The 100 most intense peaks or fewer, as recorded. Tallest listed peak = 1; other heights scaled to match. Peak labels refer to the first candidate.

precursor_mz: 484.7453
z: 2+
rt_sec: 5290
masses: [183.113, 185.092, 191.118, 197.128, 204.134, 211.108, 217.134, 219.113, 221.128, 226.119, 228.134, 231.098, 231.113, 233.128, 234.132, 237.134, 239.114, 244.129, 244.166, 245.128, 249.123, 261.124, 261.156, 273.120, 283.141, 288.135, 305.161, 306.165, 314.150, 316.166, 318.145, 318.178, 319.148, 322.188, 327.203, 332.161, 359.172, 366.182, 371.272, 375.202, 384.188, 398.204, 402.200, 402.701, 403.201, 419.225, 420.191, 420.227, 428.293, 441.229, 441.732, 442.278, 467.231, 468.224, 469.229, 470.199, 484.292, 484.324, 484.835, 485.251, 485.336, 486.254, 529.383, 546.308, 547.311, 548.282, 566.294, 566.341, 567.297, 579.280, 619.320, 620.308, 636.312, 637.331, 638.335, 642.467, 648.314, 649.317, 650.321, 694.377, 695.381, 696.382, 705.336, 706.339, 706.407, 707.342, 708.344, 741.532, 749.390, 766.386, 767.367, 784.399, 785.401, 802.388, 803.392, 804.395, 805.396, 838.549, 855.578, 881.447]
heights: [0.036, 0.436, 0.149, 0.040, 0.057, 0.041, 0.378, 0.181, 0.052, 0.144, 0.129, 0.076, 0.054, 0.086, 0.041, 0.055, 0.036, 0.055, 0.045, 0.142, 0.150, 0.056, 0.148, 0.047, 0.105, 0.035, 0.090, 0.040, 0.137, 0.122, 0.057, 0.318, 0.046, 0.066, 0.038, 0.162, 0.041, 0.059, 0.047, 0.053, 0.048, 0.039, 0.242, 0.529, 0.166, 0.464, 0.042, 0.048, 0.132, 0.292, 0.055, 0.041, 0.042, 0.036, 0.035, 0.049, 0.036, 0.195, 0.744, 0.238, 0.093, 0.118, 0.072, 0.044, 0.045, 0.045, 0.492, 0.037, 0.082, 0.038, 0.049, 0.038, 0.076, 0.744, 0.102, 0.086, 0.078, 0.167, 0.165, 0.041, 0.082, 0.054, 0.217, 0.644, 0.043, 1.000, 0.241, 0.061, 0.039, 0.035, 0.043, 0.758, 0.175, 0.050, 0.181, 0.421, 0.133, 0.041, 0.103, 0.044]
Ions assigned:
- y7+, 784.399
- y6+, 637.331
- y5+, 566.294
- y4+, 419.225
- b2+, 185.092
- y3+, 318.178
- y8++, 441.229
- y4-NH3+, 402.200
- y7+ M+1, 785.401
- b3+, 332.161
- y2+, 261.156
- b3-H2O+, 314.150
- internal PFA, 316.166
- y6+ M+1, 638.335
- y5+ M+1, 567.297
- internal FAF, 366.182
- y8++ M+1, 441.732
- y2-NH3+, 244.129
- y6-H2O+, 619.320
- y7-NH3++, 384.188
- y4+ M+1, 420.227
- internal TGN, 273.120
- y5-H2O+, 548.282
- y8+, 881.447
- y7-NH3+, 767.367
- internal FTGN, 420.191
- internal FAFT, 467.231
- y6-NH3+, 620.308
- y7-H2O+, 766.386
Top candidate: SPFAFTGNK
Match confidence: near certain
Runners-up: -
Chemical formula: C45H65N11O13
Error: -0.3 ppm
Matched intensity: 37%
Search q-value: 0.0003
Measured neutral mass: 967.476 Da
Stretches of unproven order: N8-K9

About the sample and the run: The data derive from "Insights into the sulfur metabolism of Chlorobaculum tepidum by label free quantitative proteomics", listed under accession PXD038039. Sample organism: Chlorobaculum tepidum TLS. Experimental condition: material: whole cell lysate; time: 40 hours post incubation. Proteolytic enzyme: trypsin. Fragmentation was carried out by HCD.